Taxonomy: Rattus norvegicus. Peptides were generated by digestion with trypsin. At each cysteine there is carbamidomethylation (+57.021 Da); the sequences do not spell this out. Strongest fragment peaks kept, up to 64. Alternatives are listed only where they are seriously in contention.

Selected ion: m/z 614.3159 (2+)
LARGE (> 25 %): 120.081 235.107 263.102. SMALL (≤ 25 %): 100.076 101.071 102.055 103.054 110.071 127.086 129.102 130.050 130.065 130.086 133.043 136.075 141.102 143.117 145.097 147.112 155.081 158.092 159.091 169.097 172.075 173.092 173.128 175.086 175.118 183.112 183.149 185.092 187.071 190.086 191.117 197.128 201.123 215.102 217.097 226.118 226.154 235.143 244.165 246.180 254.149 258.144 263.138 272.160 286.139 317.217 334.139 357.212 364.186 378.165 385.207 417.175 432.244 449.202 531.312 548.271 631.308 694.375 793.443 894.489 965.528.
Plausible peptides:
* DFATVYVDAVK, probability 0.99
Formula: C57H86N12O18; Calculated monoisotopic mass: 1226.6183 Da; Matched intensity: 77%; Cleavages seen: 9 of 10; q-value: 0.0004; Source protein: Apolipoprotein A-I (Apoa1, P04639); Protein positions: 36-46; Measured neutral mass: 1226.617 Da; Stretches of unproven order: D1-F2
Peak labels: y1 at 147.112, y2 at 246.180, y3 at 317.217, y4 at 432.244, y5 at 531.312, y6 at 694.375, y7 at 793.443, y8 at 894.489, y9 at 965.528, b2 at 263.102, b3 at 334.139, y1-H2O at 129.102, y1-NH3 at 130.086, b4-H2O at 417.175, a2 at 235.107, int AT-CO at 145.097, int AT-H2O at 155.081, int AT at 173.092, int TV-CO at 173.128, int TV-H2O at 183.112, int DA at 187.071, int TV at 201.123, int VD at 215.102, int VY-CO at 235.143, int ATV-H2O at 254.149, int VY at 263.138, int ATV at 272.160, int VDA at 286.139, int TVY at 364.186, int YVD at 378.165, int VDAV at 385.207, int YVDA at 449.202, F immonium at 120.081, Y immonium at 136.075